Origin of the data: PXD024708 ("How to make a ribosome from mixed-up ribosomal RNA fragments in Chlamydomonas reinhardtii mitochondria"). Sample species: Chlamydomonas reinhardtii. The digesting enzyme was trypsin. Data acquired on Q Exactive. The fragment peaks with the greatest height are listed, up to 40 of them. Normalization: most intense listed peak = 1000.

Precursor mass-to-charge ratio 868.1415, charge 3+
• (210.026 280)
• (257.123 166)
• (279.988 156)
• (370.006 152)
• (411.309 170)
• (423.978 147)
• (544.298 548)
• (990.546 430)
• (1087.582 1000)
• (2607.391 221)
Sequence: QQLGQPAREPSPLLPPSVQQYLR (confidence 0.60)
Peak assignments:
990.546  y8
1087.582  y9 +P
544.298  y9^2
257.123  b2 +QQ